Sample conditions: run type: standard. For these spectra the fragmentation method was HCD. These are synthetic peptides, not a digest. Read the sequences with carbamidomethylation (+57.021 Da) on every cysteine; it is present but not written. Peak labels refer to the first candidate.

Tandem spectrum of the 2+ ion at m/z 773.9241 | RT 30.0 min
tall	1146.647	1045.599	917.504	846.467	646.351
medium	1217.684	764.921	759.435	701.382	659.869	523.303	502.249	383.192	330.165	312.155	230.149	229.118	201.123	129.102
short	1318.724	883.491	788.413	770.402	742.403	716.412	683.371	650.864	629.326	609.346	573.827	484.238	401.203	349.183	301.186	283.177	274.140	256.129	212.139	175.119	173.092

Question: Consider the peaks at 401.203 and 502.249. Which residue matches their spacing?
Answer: The gap equals 101.046 and corresponds to threonine (T), which has a residue mass of 101.048.

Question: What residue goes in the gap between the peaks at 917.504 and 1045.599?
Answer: It works out to 128.095, which fits lysine (K) (residue mass 128.095).

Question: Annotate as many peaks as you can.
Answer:
y(1) +R 175.119
y(3) +SS 349.183
y(6) +PTV 646.351
y(7) +L 759.435
y(8) +S 846.467
y(9) +A 917.504
y(10) +K 1045.599
y(10)^2+ 523.303
y(11) +T 1146.647
y(11)^2+ 573.827
y(12) +A 1217.684
y(12)^2+ 609.346
y(13) +T 1318.724
y(13)^2+ 659.869
y(14)^2+ +L 716.412
b(2) +DL 229.118
b(3) +T 330.165
b(4) +A 401.203
b(5) +T 502.249
b(7) +KA 701.382
b(8) +S 788.413
y(6)-NH3 629.326
y(7)-NH3 742.403
y(13)-H2O^2+ 650.864
b(3)-H2O 312.155
b(4)-H2O 383.192
b(5)-H2O 484.238
b(7)-H2O 683.371
b(8)-H2O 770.402
b(9)-H2O 883.491
a(2) 201.123
precursor-H2O^2+ 764.921
TA internal 173.092
TK-H2O internal 212.139
TK internal 230.149
TAT-H2O internal 256.129
TAT internal 274.140
ATK-H2O internal 283.177
ATK internal 301.186

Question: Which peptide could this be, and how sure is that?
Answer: DLTATKASLPTVSSR, probability 99%